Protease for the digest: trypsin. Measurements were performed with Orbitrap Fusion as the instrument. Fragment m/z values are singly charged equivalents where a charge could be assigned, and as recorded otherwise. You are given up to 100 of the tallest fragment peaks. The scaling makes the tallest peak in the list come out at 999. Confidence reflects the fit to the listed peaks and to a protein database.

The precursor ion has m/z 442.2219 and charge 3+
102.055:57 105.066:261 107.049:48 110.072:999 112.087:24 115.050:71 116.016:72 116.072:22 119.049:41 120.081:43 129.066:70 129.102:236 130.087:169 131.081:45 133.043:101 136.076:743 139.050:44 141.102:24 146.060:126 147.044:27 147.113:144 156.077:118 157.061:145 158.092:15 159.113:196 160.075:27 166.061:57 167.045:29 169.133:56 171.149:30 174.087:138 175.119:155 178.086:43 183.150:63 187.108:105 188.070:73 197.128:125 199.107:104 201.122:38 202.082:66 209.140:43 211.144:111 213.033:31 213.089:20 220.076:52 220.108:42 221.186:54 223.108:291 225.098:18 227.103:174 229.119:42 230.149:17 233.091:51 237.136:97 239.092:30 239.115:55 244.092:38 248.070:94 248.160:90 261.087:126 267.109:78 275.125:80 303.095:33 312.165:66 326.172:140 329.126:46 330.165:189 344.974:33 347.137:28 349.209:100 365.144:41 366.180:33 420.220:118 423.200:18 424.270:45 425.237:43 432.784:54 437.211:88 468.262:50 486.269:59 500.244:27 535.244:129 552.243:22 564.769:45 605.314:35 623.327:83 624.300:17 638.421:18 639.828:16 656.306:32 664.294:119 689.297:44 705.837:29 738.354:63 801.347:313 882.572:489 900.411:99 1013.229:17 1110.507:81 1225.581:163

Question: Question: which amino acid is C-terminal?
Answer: The residue is arginine (R).

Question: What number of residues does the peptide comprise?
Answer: 12 residues.

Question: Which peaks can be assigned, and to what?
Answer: 175.119 [y1], 420.220 [y4], 535.244 [y5], 664.294 [y6], 801.347 [y7], 900.411 [y8], 500.244 [y9²⁺], 564.769 [y10²⁺], 1225.581 [y11], 197.128 [b2], 326.172 [b3], 425.237 [b4], 158.092 [y1-NH3], 1110.507 [y10-H2O], 169.133 [a2], 366.180 [int(VHE)], 102.055 [Imm-E], 110.072 [Imm-H], 112.087 [Imm-R-NH3]

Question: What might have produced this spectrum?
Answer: VPEVVHEDGTSR - 0.99

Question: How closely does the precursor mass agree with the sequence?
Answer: By calculation the m/z is 442.2212, which means an error of +1.5 ppm.

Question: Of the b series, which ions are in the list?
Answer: b2, b3 and b4.